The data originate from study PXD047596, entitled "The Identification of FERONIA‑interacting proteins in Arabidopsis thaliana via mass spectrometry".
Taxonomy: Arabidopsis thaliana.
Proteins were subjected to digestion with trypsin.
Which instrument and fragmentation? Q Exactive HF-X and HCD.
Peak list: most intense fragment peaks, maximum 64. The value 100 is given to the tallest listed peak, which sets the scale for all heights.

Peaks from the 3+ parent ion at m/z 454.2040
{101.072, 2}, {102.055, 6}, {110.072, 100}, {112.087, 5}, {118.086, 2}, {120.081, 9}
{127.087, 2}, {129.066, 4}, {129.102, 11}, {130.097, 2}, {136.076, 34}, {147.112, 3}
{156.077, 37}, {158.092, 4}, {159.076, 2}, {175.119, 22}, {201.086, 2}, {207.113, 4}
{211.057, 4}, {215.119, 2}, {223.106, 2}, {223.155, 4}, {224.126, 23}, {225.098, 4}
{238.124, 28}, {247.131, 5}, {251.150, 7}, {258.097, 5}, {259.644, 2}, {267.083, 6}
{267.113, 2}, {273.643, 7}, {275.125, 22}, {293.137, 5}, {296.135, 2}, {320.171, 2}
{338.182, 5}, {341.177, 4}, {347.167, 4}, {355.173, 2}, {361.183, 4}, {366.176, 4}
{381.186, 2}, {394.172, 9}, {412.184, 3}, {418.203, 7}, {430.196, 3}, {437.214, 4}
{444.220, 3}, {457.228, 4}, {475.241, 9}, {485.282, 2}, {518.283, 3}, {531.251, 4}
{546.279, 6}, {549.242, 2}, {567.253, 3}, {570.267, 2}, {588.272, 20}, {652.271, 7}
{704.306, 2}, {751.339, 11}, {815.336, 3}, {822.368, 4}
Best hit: HLSHAYGSM(ox)ADR
Certainty: good
Calculated mass: 1359.5990 Da
Explained intensity: 58%
From protein: Glycerol-3-phosphate dehydrogenase SDP6, mitochondrial (SDP6, Q9SS48)
Measured neutral mass: 1359.590 Da
Order not fixed by the main ion series: H1-L2, G7-M9, A10-D11
Fragment annotation:
110.072	Imm-H
136.076	Imm-Y
238.124	b_4 2+
175.119	y_1
588.272	y_6-CH4SO
751.339	y_7-CH4SO
475.241	b_4
273.643	b_5 2+
251.150	b_2
652.271	y_6
546.279	b_5
338.182	b_3
112.087	Imm-R-NH3
225.098	internal SH
361.183	y_3
822.368	y_8-CH4SO
531.251	y_5-CH4SO
457.228	b_4-H2O
223.155	a_2
158.092	y_1-NH3
444.220	y_4-CH4SO
518.283	a_5
815.336	y_7
296.135	internal SHA
320.171	b_3-H2O
355.173	b_6 2+